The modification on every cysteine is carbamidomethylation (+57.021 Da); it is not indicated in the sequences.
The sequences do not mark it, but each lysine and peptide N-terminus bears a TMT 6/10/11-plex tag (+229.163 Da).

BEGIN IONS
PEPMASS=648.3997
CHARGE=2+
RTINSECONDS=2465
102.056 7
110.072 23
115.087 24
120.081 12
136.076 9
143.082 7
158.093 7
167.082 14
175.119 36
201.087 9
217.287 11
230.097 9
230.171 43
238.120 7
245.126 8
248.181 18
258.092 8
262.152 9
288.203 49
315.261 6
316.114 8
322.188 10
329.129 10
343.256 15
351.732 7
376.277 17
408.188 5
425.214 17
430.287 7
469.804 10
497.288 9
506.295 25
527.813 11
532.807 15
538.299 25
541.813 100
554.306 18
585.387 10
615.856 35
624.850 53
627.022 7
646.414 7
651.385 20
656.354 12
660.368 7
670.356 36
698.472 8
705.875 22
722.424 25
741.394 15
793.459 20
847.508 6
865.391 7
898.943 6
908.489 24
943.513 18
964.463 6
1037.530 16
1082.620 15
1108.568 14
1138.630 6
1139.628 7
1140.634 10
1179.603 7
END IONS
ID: LLEIPPQTR (90%)
Modifications: only the fixed ones; Chemical formula: C56[13C]4H103N14[15N]O16; Calculated mass: 1294.7812 Da; Precursor mass error: +2.8 ppm; Cleavages seen: 4 of 8; Observed mass: 1294.785 Da
Annotation: Imm-E = 102.06, y1-NH3 = 158.09, y1 = 175.12, whole tag = 230.17, a1 = 315.26, b1 = 343.26, b3 = 585.39, b4 = 698.47
Likely also present: ERPAAAVSAPCAAAEDAAILYSR, charge 4, m/z 648.09; its peaks: y2 = 262.15, y3 = 425.21, y4 = 538.30, y5 = 651.39, y6 = 722.42, y7 = 793.46, y8 = 908.49, y9 = 1037.53, b9 = 1082.62, y10 = 1108.57, y11 = 1179.60

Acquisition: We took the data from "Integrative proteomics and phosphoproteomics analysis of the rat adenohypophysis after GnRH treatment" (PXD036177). Species of origin: Rattus norvegicus. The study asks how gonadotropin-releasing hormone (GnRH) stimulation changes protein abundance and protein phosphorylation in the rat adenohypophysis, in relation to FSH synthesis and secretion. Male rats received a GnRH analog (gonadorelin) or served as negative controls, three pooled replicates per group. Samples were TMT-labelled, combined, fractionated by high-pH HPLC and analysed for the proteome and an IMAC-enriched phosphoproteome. Experimental condition: material: adenohypophysis; multiplexed conditions: negative control and GnRH (gonadorelin) treated. Proteolytic enzyme: trypsin. Instrument used: Q Exactive HF. Fragmentation used: HCD.